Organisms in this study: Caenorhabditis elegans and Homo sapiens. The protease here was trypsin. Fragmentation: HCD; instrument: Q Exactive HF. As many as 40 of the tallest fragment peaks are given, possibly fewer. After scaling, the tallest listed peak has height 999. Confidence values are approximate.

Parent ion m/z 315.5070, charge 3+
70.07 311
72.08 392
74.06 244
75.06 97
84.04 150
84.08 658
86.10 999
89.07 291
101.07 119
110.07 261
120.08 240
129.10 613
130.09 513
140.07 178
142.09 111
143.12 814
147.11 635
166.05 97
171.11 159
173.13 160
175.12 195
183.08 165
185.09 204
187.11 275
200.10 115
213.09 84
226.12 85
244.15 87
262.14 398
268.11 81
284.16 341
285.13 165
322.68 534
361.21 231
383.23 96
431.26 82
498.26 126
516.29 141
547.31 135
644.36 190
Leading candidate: AQTPK[Carboxymethyl]VDK - 0.75; other - 0.25
Precursor neutral mass: 943.499 Da
Identified fragments:
147.11,y1
74.06,y1++
262.14,y2
361.21,y3
547.31,y4
644.36,y5
322.68,y5++
200.10,b2
129.10,y1-H2O
130.09,y1-NH3
183.08,b2-NH3
383.23,internal PK[Carboxymethyl]V
498.26,internal PK[Carboxymethyl]VD
70.07,imm. P
72.08,imm. V
84.04,imm. Q-NH3
84.08,imm. K-NH3
101.07,imm. Q